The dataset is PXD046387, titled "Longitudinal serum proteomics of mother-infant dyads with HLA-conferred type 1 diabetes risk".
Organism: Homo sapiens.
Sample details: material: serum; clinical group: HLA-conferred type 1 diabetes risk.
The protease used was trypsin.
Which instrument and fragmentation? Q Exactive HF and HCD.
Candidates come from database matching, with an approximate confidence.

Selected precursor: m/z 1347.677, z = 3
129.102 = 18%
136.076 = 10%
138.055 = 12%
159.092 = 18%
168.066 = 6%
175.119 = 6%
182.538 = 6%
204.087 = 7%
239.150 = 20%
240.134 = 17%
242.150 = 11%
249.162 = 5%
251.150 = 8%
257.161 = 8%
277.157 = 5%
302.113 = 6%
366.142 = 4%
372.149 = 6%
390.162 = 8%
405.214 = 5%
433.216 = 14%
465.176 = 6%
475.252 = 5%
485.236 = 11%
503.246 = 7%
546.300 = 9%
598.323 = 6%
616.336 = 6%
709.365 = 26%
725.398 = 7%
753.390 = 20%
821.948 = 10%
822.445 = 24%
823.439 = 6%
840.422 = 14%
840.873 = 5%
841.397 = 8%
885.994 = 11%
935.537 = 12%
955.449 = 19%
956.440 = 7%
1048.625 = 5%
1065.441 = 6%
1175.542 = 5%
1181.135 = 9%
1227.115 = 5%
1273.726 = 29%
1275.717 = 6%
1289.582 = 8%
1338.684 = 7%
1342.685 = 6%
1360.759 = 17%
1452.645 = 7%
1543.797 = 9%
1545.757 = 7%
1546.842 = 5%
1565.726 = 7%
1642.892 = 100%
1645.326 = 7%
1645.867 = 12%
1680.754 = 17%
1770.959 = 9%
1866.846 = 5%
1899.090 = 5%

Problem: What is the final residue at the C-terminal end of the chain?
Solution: R = arginine.

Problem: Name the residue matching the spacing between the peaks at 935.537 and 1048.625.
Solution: Peak-to-peak difference 113.088; matches leucine or isoleucine (L/I), residue mass 113.084.

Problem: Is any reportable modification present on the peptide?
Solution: Modified: yes (deamidation on N9).

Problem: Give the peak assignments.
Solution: y1 +R (175.119), y4 +GSN (433.216), y5 +L (546.300), y6 +Y (709.365), y7 +I (822.445), y8 +L (935.537), y9 +L (1048.625), y11 +PQ (1273.726), y12 +S (1360.759), y15 +PGQ (1642.892), y15++ (821.948), y16++ +K (885.994), y20++ (1181.135), y26++ (1543.797), b4 (390.162), b5 +L (503.246), b6 +L (616.336), b7 +H (753.390), b8 +S (840.422), b9 +N[Deamidated] (955.449), b11 +GY (1175.542), b12 +N (1289.582), b13 +Y (1452.645), b14 +L (1565.726), b15 +D (1680.754), b15++ (840.873), b16 +W (1866.846), b4-H2O (372.149), b5-H2O (485.236), b6-H2O (598.323), a5 (475.252), a7 (725.398), internal LQ (242.150), internal YL-CO (249.162), internal LH (251.150), internal QK (257.161), internal YL (277.157), internal DW (302.113), internal YLQ (405.214), internal DWY (465.176), imm. Y (136.076), imm. W (159.092)

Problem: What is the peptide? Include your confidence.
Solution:
1. SSQSLLHSN[Deamidated]GYNYLDWYLQKPGQSPQLLIYLGSNR (confident, 98%)

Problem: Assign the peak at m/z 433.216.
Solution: Ion: y4. m/z: 433.216. Corresponds to the last 4 residues (GSNR), charge 1+.

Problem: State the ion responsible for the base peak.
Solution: m/z 1642.892 is y15: the last 15 residues (PGQSPQLLIYLGSNR), charge 1+.

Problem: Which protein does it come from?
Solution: Immunoglobulin kappa variable 2D-28 (IGKV2D-28, P01615), residues 45 to 79.